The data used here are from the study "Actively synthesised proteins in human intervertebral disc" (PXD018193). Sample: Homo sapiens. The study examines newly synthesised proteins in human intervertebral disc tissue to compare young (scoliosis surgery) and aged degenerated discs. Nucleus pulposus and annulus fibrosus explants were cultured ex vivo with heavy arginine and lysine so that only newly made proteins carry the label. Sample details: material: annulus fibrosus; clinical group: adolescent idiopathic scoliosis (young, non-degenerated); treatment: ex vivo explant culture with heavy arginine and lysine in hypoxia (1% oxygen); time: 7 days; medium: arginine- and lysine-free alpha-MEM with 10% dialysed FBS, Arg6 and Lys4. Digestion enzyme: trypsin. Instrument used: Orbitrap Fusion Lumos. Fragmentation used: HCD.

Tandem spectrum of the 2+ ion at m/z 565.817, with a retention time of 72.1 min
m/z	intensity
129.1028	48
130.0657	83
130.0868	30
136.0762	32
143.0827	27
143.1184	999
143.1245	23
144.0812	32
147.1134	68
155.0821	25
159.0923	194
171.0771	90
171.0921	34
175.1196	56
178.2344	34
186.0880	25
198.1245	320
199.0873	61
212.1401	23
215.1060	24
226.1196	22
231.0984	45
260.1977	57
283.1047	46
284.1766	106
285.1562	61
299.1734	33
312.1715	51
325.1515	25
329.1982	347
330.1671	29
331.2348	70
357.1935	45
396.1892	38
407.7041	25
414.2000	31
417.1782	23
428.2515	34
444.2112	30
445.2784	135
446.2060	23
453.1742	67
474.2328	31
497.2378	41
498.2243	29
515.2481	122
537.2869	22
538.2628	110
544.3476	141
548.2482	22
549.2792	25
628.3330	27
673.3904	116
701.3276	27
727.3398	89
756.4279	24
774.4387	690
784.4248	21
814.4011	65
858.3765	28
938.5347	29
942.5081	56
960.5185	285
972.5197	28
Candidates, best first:
- (cam)-LWTEVNALK - good
PTMs: carbamidomethylation on the N-terminus
Matched intensity: 65%
Cleavages seen: 8 of 8
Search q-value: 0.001
Protein: C-type lectin domain family 3 member A (CLEC3A, O75596)
Location: 51-59
Taxon: Homo sapiens
Observed mass: 1129.619 Da
Matched peaks: [(147.1134, "y1"), (260.1977, "y2"), (331.2348, "y3"), (445.2784, "y4"), (544.3476, "y5"), (673.3904, "y6"), (774.4387, "y7"), (960.5185, "y8"), (357.1935, "b2"), (129.1028, "y1-18"), (130.0868, "y1-17"), (428.2515, "y4-17"), (756.4279, "y7-18"), (942.5081, "y8-18"), (143.1184, "a1"), (329.1982, "a2"), (186.0880, "int(NA)"), (231.0984, "int(TE)"), (285.1562, "int(VNA)"), (299.1734, "int(NAL)"), (330.1671, "int(TEV)"), (414.2000, "int(EVNA)"), (417.1782, "int(WTE)"), (444.2112, "int(TEVN)"), (159.0923, "immonium W")]